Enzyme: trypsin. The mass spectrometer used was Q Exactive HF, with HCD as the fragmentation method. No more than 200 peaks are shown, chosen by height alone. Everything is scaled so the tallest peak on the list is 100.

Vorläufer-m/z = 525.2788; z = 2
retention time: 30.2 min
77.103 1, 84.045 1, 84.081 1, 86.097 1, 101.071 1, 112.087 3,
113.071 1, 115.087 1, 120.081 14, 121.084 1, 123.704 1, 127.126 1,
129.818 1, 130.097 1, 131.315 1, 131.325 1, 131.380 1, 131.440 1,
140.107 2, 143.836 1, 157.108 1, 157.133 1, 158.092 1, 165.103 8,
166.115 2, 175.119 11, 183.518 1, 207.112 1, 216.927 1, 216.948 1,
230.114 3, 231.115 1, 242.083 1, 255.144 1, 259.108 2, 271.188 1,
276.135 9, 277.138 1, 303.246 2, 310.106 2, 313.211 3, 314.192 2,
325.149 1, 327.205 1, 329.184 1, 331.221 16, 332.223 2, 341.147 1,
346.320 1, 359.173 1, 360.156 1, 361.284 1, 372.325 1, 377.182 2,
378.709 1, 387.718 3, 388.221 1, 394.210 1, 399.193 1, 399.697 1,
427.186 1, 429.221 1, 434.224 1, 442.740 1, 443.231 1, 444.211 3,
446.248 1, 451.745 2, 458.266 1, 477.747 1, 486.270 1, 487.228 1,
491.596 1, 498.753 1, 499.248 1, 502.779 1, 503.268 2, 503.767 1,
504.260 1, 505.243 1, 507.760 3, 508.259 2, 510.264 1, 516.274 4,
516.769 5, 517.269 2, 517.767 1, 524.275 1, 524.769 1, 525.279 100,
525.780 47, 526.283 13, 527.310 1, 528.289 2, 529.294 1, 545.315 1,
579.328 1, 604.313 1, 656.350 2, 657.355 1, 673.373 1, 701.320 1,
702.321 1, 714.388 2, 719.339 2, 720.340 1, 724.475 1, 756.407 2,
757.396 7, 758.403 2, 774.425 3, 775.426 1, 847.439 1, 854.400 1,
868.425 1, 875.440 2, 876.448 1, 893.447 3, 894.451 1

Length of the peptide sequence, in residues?
Number of residues: 8.

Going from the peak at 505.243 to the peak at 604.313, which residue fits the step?
Taking the difference yields 99.070, in agreement with valine (V), residue mass 99.068.

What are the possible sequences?
FQTQVDRR (very high)

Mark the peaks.
175.119 (y1), 331.221 (y2), 446.248 (y3), 545.315 (y4), 673.373 (y5), 774.425 (y6), 387.718 (y6++), 451.745 (y7++), 276.135 (b2), 377.182 (b3), 505.243 (b4), 604.313 (b5), 719.339 (b6), 875.440 (b7), 157.108 (y1-H2O), 158.092 (y1-NH3), 313.211 (y2-H2O), 314.192 (y2-NH3), 429.221 (y3-NH3), 527.310 (y4-H2O), 528.289 (y4-NH3), 656.350 (y5-NH3), 756.407 (y6-H2O), 757.396 (y6-NH3), 378.709 (y6-H2O++), 442.740 (y7-H2O++), 443.231 (y7-NH3++), 259.108 (b2-NH3), 359.173 (b3-H2O), 360.156 (b3-NH3), 487.228 (b4-H2O), 701.320 (b6-H2O), 847.439 (a7), 516.274 (precursor-H2O++), 516.769 (precursor-NH3++), 525.279 (precursor++), 230.114 (QT internal), 329.184 (TQV internal), 444.211 (TQVD internal), 84.045 (imm. Q-NH3), 101.071 (imm. Q), 112.087 (imm. R-NH3), 120.081 (imm. F), 121.084 (imm. F 13C), 231.115 (QT internal 13C), 277.138 (b2 13C), 332.223 (y2 13C), 388.221 (y6++ 13C), 517.269 (precursor-NH3++ 13C), 517.767 (precursor-NH3++ 13C2), 525.780 (precursor++ 13C), 526.283 (precursor++ 13C2), 529.294 (y4-NH3 13C), 657.355 (y5-NH3 13C), 702.321 (b6-H2O 13C), 720.340 (b6 13C), 758.403 (y6-NH3 13C), 775.426 (y6 13C), 876.448 (b7 13C)

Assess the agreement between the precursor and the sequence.
Calc. m/z 525.2780, error +1.6 ppm.

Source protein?
Secernin-2 (SCRN2, Q96FV2), residues 348 to 355.

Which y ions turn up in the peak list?
y1, y2, y3, y4, y5, y6 and y7.